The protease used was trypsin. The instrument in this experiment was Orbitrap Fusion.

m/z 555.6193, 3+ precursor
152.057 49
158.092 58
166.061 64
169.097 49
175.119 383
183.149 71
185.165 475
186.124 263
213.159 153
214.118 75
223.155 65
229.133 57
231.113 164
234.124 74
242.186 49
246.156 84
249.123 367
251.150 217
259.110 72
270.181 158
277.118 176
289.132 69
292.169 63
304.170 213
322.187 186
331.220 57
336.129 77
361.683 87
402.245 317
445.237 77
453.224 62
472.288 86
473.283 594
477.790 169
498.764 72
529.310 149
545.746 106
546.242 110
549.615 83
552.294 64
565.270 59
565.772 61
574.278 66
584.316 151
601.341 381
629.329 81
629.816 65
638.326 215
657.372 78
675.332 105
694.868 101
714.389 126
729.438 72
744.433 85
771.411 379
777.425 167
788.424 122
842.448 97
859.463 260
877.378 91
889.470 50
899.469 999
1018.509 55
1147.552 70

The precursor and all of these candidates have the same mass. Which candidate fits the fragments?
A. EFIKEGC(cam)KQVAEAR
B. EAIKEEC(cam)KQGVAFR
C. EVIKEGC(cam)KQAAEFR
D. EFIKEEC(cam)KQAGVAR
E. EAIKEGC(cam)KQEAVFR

Answer: D, EFIKEEC(cam)KQAGVAR. Compare the matched b and y ions: 8 for A, 2 for B, 2 for C, 14 for D and 2 for E.

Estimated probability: 99%
Identified fragments: 175.119 = y1 +R; 246.156 = y2 +A; 402.245 = y4 +GV; 473.283 = y5 +A; 601.341 = y6 +Q; 729.438 = y7 +K; 889.470 = y8 +C(cam); 445.237 = y8++; 1018.509 = y9 +E; 1147.552 = y10 +E; 574.278 = y10++; 638.326 = y11++ +K; 694.868 = y12++ +I; 277.118 = b2 +EF; 158.092 = y1-NH3; 229.133 = y2-NH3; 584.316 = y6-NH3; 565.270 = y10-H2O++; 629.816 = y11-NH3++; 259.110 = b2-H2O; 629.329 = b5-H2O; 249.123 = a2; 549.615 = precursor-H2O+++; 565.772 = y10-H2O++ iso1